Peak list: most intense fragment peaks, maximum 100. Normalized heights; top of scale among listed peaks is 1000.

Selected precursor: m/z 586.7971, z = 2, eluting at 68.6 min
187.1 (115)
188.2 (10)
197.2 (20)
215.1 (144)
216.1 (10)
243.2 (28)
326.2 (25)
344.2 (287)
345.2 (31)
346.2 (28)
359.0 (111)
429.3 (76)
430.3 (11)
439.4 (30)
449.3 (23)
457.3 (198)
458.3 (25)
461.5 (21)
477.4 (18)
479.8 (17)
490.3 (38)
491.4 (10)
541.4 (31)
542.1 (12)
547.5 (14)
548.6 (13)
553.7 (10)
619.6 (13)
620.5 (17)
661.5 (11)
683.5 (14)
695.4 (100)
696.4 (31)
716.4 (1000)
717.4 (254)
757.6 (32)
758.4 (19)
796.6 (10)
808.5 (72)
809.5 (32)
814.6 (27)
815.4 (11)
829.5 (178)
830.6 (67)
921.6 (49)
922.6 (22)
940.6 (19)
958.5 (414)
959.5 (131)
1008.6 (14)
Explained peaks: {"a2": 187.1, "b2": 215.1, "b3-H2O": 326.2, "b3": 344.2, "y6++ or y3": 359.0, "a4": 429.3, "b4-H2O": 439.4, "b4": 457.3, "b4 iso1": 458.3, "y4": 490.3, "y4 iso1": 491.4, "y6": 716.4, "y6 iso1": 717.4, "b7": 814.6, "b7 iso1": 815.4, "y7": 829.5, "y7 iso1": 830.6, "y8": 958.5, "y8 iso1": 959.5}
Top candidate: TLEIPEMPDK
Confidence: 99%
Intensity explained: 81%
Species: Mesomycoplasma hyopneumoniae
Stretches of unproven order: T1-L2, P5-E6, P8-K10

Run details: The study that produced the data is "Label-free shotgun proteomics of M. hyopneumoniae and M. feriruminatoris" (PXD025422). Organisms in this study: Mesomycoplasma hyopneumoniae 232 and Mycoplasma feriruminatoris. Sample details: strain: 232; material: cells; medium: Hayflick medium without glucose with 0.5% sodium pyruvate; time: 48 h growth. Proteins were cut into peptides with trypsin. Mass spectrometer LTQ Orbitrap Velos, fragmentation CID. MS2 resolution: low (0.5 m/z tolerance).